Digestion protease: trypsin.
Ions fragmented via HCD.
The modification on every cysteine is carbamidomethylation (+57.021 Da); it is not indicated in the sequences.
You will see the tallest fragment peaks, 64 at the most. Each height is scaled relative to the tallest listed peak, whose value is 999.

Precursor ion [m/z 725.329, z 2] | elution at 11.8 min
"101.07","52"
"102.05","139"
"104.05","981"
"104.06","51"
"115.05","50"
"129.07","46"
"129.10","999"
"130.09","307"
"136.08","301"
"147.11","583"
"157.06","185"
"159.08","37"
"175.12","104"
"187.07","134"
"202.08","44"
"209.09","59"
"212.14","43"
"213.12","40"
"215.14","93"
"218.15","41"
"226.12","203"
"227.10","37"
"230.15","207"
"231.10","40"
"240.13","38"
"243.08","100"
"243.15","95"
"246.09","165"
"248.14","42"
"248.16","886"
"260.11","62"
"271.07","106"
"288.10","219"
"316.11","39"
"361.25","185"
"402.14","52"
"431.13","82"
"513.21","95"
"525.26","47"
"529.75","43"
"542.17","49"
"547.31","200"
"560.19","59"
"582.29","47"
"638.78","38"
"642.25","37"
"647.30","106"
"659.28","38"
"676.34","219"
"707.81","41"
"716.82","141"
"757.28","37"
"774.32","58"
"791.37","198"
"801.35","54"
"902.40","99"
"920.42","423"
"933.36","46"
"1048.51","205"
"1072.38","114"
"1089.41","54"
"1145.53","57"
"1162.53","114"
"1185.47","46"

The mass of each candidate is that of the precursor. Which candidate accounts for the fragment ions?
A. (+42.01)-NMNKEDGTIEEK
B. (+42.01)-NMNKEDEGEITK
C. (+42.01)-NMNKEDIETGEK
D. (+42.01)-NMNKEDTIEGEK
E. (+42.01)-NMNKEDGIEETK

B; (+42.01)-NMNKEDEGEITK. Series b and y, matched ions: 11 for A, 14 for B, 11 for C, 11 for D and 12 for E.

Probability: 99%
Fragment ions:
147.11	y1
248.16	y2
361.25	y3
547.31	y5
676.34	y6
791.37	y7
920.42	y8
1048.51	y9
647.30	y11(2+)
157.06	b1
288.10	b2
402.14	b3
659.28	b5
1089.41	b9
129.10	y1-H2O
130.09	y1-NH3
230.15	y2-H2O
902.40	y8-H2O
1145.53	y10-NH3
638.78	y11-NH3(2+)
271.07	b2-NH3
513.21	b4-NH3
642.25	b5-NH3
757.28	b6-NH3
1072.38	b9-NH3
1185.47	b10-NH3
129.07	a1
260.11	a2
716.82	parent-NH3(2+)
159.08	internal-EG-CO
187.07	internal-EG
215.14	internal-IT
243.15	internal-NK
246.09	internal-MN
316.11	internal-EGE
102.05	imm E
104.05	imm M